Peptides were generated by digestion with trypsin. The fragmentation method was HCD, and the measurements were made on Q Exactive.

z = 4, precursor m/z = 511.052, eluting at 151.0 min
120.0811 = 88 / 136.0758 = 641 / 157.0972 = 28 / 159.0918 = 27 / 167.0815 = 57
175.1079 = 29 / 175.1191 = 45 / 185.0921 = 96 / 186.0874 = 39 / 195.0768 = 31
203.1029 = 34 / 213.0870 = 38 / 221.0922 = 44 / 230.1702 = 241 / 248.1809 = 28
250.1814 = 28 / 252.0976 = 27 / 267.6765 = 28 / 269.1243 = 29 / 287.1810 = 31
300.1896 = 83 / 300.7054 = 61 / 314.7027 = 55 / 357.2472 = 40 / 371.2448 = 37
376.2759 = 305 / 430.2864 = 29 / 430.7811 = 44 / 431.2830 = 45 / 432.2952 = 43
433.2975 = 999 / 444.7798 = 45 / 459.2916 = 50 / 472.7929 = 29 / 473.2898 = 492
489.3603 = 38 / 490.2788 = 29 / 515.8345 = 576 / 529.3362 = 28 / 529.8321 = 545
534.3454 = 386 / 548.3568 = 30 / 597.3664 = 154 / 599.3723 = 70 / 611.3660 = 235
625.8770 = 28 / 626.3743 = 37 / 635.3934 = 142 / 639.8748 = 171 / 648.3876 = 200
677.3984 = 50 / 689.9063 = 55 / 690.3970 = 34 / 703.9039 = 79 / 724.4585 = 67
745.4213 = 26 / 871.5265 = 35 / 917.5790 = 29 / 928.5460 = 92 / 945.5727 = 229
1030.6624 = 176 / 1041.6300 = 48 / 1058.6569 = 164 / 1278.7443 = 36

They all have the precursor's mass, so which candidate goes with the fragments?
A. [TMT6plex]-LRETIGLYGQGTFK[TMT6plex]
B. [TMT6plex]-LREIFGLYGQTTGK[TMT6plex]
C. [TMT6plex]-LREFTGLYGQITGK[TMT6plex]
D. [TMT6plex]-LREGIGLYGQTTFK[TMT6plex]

[TMT6plex]-LREIFGLYGQTTGK[TMT6plex], listed as B.

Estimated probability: 0.99
Peaks accounted for: y2 (433.2975) | Imm-Y (136.0758) | b7(2+) (529.8321) | b6(2+) (473.2898) | y3 (534.3454) | y1 (376.2759) | tag ion (230.1702) | b8(2+) (611.3660) | b6 (945.5727) | a7 (1030.6624) | b9(2+) (639.8748) | b7 (1058.6569) | y4 (635.3934) | int(TT-H2O) (185.0921) | b6-NH3 (928.5460) | Imm-F (120.0811) | b10(2+) (703.9039) | b4-NH3 (724.4585) | b3(2+) (314.7027) | b7-NH3 (1041.6300) | b5(2+) (444.7798) | int(YG) (221.0922) | int(GQ) (186.0874) | b4(2+) (371.2448) | b9 (1278.7443) | b5-NH3 (871.5265) | int(TT) (203.1029) | a6 (917.5790) | int(TT-CO) (175.1079) | b2(2+) (250.1814) | y3(2+) (267.6765) | b11-H2O(2+) (745.4213)